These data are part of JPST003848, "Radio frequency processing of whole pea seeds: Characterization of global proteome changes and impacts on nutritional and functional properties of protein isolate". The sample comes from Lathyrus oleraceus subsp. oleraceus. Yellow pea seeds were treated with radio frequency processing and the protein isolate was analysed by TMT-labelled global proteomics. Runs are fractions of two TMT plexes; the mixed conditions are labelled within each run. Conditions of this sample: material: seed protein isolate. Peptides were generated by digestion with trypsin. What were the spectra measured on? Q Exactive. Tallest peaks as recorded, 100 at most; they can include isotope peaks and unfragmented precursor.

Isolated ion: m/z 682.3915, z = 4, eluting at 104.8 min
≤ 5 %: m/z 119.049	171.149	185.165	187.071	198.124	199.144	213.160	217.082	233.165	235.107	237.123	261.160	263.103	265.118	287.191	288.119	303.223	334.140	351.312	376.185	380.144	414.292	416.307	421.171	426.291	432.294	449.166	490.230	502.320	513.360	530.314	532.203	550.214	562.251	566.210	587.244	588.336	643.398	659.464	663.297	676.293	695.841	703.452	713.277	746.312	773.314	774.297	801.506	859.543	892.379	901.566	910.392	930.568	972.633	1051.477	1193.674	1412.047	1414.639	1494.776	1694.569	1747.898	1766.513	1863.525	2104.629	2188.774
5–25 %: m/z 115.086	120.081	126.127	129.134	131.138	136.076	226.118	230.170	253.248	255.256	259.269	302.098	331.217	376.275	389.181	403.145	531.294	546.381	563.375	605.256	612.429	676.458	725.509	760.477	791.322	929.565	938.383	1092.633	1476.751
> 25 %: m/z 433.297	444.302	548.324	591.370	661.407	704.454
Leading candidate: (+229.16)-TLFLPQYTDADFILVVLS(+27.99)GK(+229.16) [45%] or (+229.16)-TIFLPQYTDADFILVVLS(+27.99)GK(+229.16) [45%]
Observed mass: 2725.537 Da
Ions assigned under the best match: y1 (376.275), y2 (433.297), y3 (548.324), y4 (661.407), y5 (760.477), y6 (859.543), y7 (972.633), b1 (331.217), b2 (444.302), b3 (591.370), b4 (704.454), b5 (801.506), b6 (929.565), b7 (1092.633), b8 (1193.674), b11 (1494.776), y3-18 (530.314), y3-17 (531.294), y4-18 (643.398), b2-18 (426.291), b11-18 (1476.751), a1 (303.223), a2 (416.307), a3 (563.375), a4 (676.458), a6 (901.566), VV-28 internal (171.149), LV-28 internal (185.165), DA internal (187.071), PQ-28 internal (198.124), VV internal (199.144), LV internal (213.160), TD internal (217.082), PQ internal (226.118), LF-28 internal (233.165), DF-28 internal (235.107), YT-28 internal (237.123), LF internal (261.160), DF internal (263.103), YT internal (265.118), TDA internal (288.119), DAD internal (302.098), ADF internal (334.140), DFI internal (376.185), YTD internal (380.144), PQY internal (389.181), TDAD internal (403.145), DADF internal (449.166), PQYT internal (490.230), PQYTD internal (605.256), PQYTDA internal (676.293), imm(F) (120.081), imm(Y) (136.076), intact tag (230.170), tag reporter (126.127), tag reporter (129.134), tag reporter (131.138), b6+i (930.568)